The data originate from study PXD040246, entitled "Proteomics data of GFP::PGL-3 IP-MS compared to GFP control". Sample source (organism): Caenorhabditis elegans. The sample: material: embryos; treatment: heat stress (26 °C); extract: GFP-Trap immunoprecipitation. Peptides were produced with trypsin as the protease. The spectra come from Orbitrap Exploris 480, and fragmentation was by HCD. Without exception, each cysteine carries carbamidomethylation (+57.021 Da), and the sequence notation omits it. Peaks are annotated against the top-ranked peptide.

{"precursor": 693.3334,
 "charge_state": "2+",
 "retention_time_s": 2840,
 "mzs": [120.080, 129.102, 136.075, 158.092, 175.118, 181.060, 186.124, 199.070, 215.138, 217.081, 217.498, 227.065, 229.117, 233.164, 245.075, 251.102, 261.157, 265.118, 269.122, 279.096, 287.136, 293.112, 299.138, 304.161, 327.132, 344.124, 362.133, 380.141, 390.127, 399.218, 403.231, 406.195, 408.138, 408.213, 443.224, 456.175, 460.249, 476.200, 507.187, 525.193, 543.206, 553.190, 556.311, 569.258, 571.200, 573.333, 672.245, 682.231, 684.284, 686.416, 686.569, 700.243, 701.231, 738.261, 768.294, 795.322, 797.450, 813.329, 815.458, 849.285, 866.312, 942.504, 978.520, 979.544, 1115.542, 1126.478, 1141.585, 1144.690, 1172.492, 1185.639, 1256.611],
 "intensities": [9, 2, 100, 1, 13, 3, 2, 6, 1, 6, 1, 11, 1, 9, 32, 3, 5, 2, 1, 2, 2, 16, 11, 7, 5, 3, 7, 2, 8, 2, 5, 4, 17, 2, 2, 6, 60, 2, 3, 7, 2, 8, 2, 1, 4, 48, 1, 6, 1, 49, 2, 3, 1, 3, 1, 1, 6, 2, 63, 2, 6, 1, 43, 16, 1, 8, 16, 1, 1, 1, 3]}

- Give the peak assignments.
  {"y1": 175.118, "y2": 304.161, "y3": 403.231, "y4": 460.249, "y5": 573.333, "y6": 686.416, "y7": 815.458, "y8": 978.520, "y9": 1141.585, "y10": 1256.611, "b2": 245.075, "b3": 408.138, "b4": 571.200, "b5": 700.243, "b6": 813.329, "y1-NH3": 158.092, "y2-NH3": 287.136, "y4-NH3": 443.224, "y5-NH3": 556.311, "y7-H2O": 797.450, "b2-H2O": 227.065, "b3-H2O": 390.127, "b4-H2O": 553.190, "b5-H2O": 682.231, "b6-H2O": 795.322, "a2": 217.081, "a3": 380.141, "a4": 543.206, "a5": 672.245, "int. VE": 229.117, "int. DY-CO": 251.102, "int. YE-CO": 265.118, "int. DY": 279.096, "int. YE": 293.112, "int. YY-CO": 299.138, "int. YY": 327.132, "int. YEL": 406.195, "int. YYE": 456.175, "int. YYEL": 569.258, "immonium Y": 136.075}

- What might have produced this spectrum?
  EDYYELLGVER
Confidence: high, 99%
Alternative assignments: nothing close

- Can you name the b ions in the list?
  b2, b3, b4, b5 and b6.

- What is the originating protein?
  DnaJ homolog subfamily C member 10 (dnj-27, Q9XWE1), residues 19 to 29.

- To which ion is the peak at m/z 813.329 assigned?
  m/z: 813.329 | Ion: b6 | Description: the first 6 residues (EDYYEL), charge 1+

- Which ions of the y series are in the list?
  y1, y2, y3, y4, y5, y6, y7, y8, y9 and y10.